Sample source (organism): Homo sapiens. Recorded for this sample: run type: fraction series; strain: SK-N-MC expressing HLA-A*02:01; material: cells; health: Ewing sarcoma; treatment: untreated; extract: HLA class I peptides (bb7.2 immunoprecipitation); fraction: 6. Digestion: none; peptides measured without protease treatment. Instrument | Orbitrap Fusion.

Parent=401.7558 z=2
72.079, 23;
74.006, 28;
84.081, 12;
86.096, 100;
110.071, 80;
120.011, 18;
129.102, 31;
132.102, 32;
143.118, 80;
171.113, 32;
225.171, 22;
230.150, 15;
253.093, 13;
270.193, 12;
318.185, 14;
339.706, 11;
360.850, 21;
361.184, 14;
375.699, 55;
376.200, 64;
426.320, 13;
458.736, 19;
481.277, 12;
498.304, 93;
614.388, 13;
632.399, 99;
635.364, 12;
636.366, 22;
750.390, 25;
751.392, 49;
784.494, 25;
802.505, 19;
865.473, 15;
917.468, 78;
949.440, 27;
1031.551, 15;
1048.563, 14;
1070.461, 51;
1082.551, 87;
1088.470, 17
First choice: AVGTITKL, 85%
PTMs: none
Formula: C36H67N9O11
Calculated mass: 801.4960 Da
Error: +1.3 ppm
Share of listed intensity explained: 30%
Bond coverage: 2 of 7
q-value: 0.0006
Organism: Homo sapiens
Assignments: 86.096 (Imm-L/I), 632.399 (y6), 143.118 (a2), 132.102 (y1), 171.113 (b2), 72.079 (Imm-V), 802.505 (precursor), 614.388 (y6-H2O), 84.081 (Imm-K-NH3)